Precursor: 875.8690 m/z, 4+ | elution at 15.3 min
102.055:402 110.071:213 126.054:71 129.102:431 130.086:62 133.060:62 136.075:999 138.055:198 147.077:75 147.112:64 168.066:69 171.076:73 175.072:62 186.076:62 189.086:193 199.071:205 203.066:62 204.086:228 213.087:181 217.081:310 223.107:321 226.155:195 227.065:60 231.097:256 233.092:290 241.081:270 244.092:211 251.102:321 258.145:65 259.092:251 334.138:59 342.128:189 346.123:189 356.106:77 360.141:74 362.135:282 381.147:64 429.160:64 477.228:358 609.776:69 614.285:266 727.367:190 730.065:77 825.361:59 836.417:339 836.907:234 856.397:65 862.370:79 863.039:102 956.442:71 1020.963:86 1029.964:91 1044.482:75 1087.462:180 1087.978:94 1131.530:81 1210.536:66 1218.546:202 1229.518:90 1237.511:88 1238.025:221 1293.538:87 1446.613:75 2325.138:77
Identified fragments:
* 136.075 = imm. Y
* 129.102 = y1-18
* 102.055 = imm. E
* 477.228 = y4
* 836.417 = y15^2
* 223.107 = a2
* 251.102 = b2
* 217.081 = int SE
* 233.092 = b2-18
* 362.135 = b3-18
* 241.081 = int EE-18
* 614.285 = y5
* 231.097 = int ET
* 259.092 = int EE
* 110.071 = imm. H
* 244.092 = int DQ
* 199.071 = int SE-18
* 1218.546 = y11
* 226.155 = int PK
* 189.086 = int TS
* 727.367 = y6
* 346.123 = int SEE
* 342.128 = int EET-18
* 213.087 = int ET-18
* 1029.964 = y18^2
* 1020.963 = y18-18^2
* 1131.530 = y10
* 1044.482 = y9
* 147.077 = int SS-28
* 360.141 = int EET
* 171.076 = int TS-18
* 956.442 = y17-18^2
* 609.776 = y11^2
* 856.397 = y7
* 258.145 = y2-18
* 147.112 = y1
* 175.072 = int SS
* 203.066 = int SD
* 130.086 = y1-17
* 825.361 = y22^3
Suggested sequence: YSEETSSDQGNEDEEEPKEVSSSTELHSNEK, probability 90%
Modifications: none | Elemental formula: C140H214N38O67 | Calculated mass: 3499.4506 Da | Mass error: -1.1 ppm | Bond coverage: 12 of 30 | Protein: 1-phosphatidylinositol 4,5-bisphosphate phosphodiesterase gamma-1 (PLCG1, P19174) | Position in protein: 519-549 | Protein's organism: Homo sapiens | Order taken from the database: Y1-S2, E3-Q9, G10-D13, P17-V20, S23-T24, S28-E30

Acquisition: The sample originates from Homo sapiens. Conditions of this sample: run type: fraction series; material: post-mortem brain tissue; clinical group: dementia; fraction: ERLIC fraction 18. Fragmentation type: HCD.